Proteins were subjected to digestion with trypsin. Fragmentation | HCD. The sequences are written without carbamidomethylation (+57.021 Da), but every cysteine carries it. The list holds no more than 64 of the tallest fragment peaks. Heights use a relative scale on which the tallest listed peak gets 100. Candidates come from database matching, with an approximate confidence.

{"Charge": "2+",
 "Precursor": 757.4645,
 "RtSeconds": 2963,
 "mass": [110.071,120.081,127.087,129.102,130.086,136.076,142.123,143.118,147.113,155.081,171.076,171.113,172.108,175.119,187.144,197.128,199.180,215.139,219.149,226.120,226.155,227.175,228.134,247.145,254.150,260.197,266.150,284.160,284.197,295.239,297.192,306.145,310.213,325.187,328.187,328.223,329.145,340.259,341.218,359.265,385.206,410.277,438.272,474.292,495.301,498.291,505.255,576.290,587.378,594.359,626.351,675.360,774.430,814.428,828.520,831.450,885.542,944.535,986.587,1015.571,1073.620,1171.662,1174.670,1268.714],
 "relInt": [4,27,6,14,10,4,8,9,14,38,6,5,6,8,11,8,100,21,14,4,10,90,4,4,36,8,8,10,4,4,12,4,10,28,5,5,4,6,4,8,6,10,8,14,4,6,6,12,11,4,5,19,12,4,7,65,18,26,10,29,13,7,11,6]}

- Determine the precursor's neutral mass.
  1512.914 Da, from (m/z − 1.00728) × 2.

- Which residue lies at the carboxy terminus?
  Lysine, K.

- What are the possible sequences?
  1. LLLTSTGAGIIDVIK [confident, 99%]

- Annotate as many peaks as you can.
  199.180 [a2], 227.175 [b2], 885.542 [y9], 147.113 [y1], 474.292 [y4], 129.102 [y1-H2O], 1073.620 [y11], 587.378 [y5], 1174.670 [y12], 130.086 [y1-NH3], 986.587 [y10], 310.213 [LLT-H2O internal], 260.197 [y2], 359.265 [y3], 828.520 [y8], 340.259 [b3], 328.187 [IDV internal], 328.223 [LLT internal], 284.197 [GII internal]
Looks chimeric with: VFPGVALGVVACGLR, charge 2, m/z 757.93; its peaks: 175.119 [y1], 247.145 [b2], 505.255 [y4], 576.290 [y5], 675.360 [y6], 774.430 [y7], 831.450 [y8], 944.535 [y9], 1015.571 [y10], 1171.662 [y12], 1268.714 [y13]